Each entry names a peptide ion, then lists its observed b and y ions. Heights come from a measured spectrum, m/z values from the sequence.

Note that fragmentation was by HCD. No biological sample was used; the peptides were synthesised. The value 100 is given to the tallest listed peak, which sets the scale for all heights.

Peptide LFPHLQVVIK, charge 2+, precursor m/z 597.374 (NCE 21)
```text
261.160; 7 (b2)
418.771; 1 (y7(2+))
467.298; 100 (y8(2+))
540.832; 4 (y9(2+))
586.392; 1 (y5)
699.476; 2 (y6)
836.535; 1 (y7)
933.588; 12 (y8)
```

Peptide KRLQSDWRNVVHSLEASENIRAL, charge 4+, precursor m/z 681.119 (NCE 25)
```text
507.280; 18 (b12(3+))
536.290; 45 (b13(3+))
573.985; 18 (b14(3+))
586.367; 18 (y5)
616.999; 64 (b15(3+))
640.678; 45 (b16(3+))
665.357; 100 (y17(3+))
669.689; 9 (b17(3+))
670.352; 9 (y12(2+))
691.886; 18 (b11(2+))
715.410; 18 (y6)
728.405; 73 (b6)
760.416; 18 (b12(2+))
802.442; 27 (y7)
860.474; 9 (b14(2+))
873.479; 36 (y8)
1002.521; 27 (y9)
```

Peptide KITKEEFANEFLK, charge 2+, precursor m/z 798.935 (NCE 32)
```text
147.113; 96 (y1)
242.186; 44 (b2)
260.197; 85 (y2)
343.234; 41 (b3)
407.265; 59 (y3)
471.329; 30 (b4)
531.285; 7 (b9(2+))
536.308; 15 (y4)
595.806; 37 (b10(2+))
600.372; 15 (b5)
627.822; 26 (y10(2+))
650.351; 33 (y5)
669.340; 19 (b11(2+))
678.346; 63 (y11(2+))
721.388; 41 (y6)
725.882; 7 (b12(2+))
729.414; 15 (b6)
734.888; 15 (y12(2+))
868.456; 44 (y7)
876.483; 15 (b7)
947.520; 15 (b8)
997.499; 63 (y8)
1061.563; 11 (b9)
1126.542; 100 (y9)
1190.605; 30 (b10)
1254.636; 44 (y10)
1337.674; 33 (b11)
1355.684; 85 (y11)
1450.758; 19 (b12)
1468.768; 19 (y12)
```

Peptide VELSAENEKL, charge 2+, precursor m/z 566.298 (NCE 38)
```text
132.102; 3 (y1)
229.118; 100 (b2)
260.197; 28 (y2)
342.202; 3 (b3)
389.239; 8 (y3)
503.282; 16 (y4)
632.325; 10 (y5)
703.362; 13 (y6)
790.394; 30 (y7)
903.478; 19 (y8)
1032.521; 5 (y9)
```

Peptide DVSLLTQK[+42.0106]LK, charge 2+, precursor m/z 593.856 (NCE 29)
```text
147.113; 15 (y1)
215.103; 52 (b2)
260.197; 7 (y2)
302.135; 29 (b3)
386.750; 6 (y6(2+))
415.219; 12 (b4)
430.302; 16 (y3)
486.808; 3 (y8(2+))
528.303; 6 (b5)
558.361; 18 (y4)
659.409; 94 (y5)
772.493; 100 (y6)
885.577; 27 (y7)
972.609; 94 (y8)
```

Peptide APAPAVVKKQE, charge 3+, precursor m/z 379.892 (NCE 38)
```text
148.060; 27 (y1)
169.097; 100 (b2)
240.134; 28 (b3)
276.119; 9 (y2)
337.187; 33 (b4)
401.245; 6 (y7(2+))
404.214; 27 (y3)
449.771; 52 (y8(2+))
485.290; 8 (y9(2+))
532.309; 33 (y4)
631.377; 24 (y5)
730.446; 26 (y6)
801.483; 18 (y7)
```

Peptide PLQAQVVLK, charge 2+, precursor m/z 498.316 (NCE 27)
```text
147.113; 12 (y1)
211.144; 43 (b2)
260.197; 13 (y2)
339.203; 22 (b3)
359.265; 7 (y3)
393.248; 3 (y7(2+))
410.240; 4 (b4)
449.790; 7 (y8(2+))
458.334; 4 (y4)
538.298; 5 (b5)
586.392; 7 (y5)
637.367; 12 (b6)
657.429; 38 (y6)
736.435; 10 (b7)
785.488; 100 (y7)
849.519; 5 (b8)
898.572; 39 (y8)
```

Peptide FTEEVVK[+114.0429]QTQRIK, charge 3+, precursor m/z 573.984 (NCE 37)
```text
147.113; 17 (y1)
249.123; 30 (b2)
260.197; 8 (y2)
323.206; 2 (y5(2+))
378.166; 3 (b3)
387.235; 2 (y6(2+))
416.298; 27 (y3)
507.209; 5 (b4)
508.304; 46 (y7(2+))
544.357; 28 (y4)
557.838; 54 (y8(2+))
607.372; 34 (y9(2+))
645.404; 78 (y5)
671.894; 38 (y10(2+))
736.415; 40 (y11(2+))
773.463; 100 (y6)
786.939; 29 (y12(2+))
1015.601; 91 (y7)
1114.669; 56 (y8)
1213.738; 15 (y9)
1342.780; 7 (y10)
```

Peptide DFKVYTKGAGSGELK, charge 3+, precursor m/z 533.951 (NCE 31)
```text
147.113; 18 (y1)
260.197; 14 (y2)
263.103; 2 (b2)
391.198; 3 (b3)
423.738; 6 (y9(2+))
474.261; 6 (y10(2+))
490.266; 10 (b4)
505.769; 1 (b9(2+))
533.293; 2 (y5)
534.280; 100 (b10(2+))
555.793; 12 (y11(2+))
590.314; 9 (y6)
605.327; 22 (y12(2+))
653.329; 2 (b5)
661.352; 6 (y7)
669.375; 18 (y13(2+))
670.828; 4 (b13(2+))
718.373; 23 (y8)
727.370; 15 (b14(2+))
754.377; 2 (b6)
846.468; 3 (y9)
947.516; 2 (y10)
1110.579; 2 (y11)
```

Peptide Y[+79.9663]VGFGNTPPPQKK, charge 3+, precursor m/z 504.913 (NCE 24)
```text
147.113; 1 (y1)
343.105; 7 (b2)
347.716; 2 (y6(2+))
400.127; 2 (b3)
483.772; 6 (y9(2+))
557.306; 5 (y10(2+))
585.817; 100 (y11(2+))
597.372; 2 (y5)
635.351; 4 (y12(2+))
694.425; 6 (y6)
```

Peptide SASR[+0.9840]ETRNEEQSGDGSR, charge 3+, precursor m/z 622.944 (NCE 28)
```text
159.076; 34 (b2)
175.119; 1 (y1)
246.108; 9 (b3)
289.630; 1 (y6(2+))
319.172; 23 (y3)
353.659; 5 (y7(2+))
403.194; 2 (b4)
434.199; 6 (y4)
491.221; 30 (y5)
516.739; 6 (b9(2+))
578.253; 60 (y6)
581.260; 7 (b10(2+))
617.774; 13 (y11(2+))
645.289; 4 (b11(2+))
668.298; 51 (y12(2+))
688.805; 1 (b12(2+))
706.311; 32 (y7)
732.819; 100 (y13(2+))
789.385; 1 (b7)
803.340; 9 (b15(2+))
811.362; 17 (y14(2+))
835.354; 15 (y8)
846.856; 41 (b16(2+))
854.878; 64 (y15(2+))
964.397; 1 (y9)
1032.470; 3 (b9)
1078.440; 3 (y10)
1161.513; 8 (b10)
```

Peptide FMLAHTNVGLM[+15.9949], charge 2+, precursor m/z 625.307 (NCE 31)
```text
166.053; 100 (y1)
336.159; 8 (y3)
392.200; 3 (b3)
435.227; 3 (y4)
600.296; 7 (b5)
701.344; 5 (b6)
787.377; 4 (y7)
815.387; 6 (b7)
858.414; 3 (y8)
914.455; 11 (b8)
971.477; 32 (b9)
1084.561; 16 (b10)
```

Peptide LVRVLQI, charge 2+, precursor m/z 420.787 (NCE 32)
```text
132.102; 34 (y1)
213.160; 10 (b2)
234.668; 4 (b4(2+))
260.160; 4 (y2)
291.210; 6 (b5(2+))
355.240; 4 (b6(2+))
369.261; 36 (b3)
468.329; 45 (b4)
581.413; 100 (b5)
628.414; 29 (y5)
709.472; 72 (b6)
727.482; 15 (y6)
```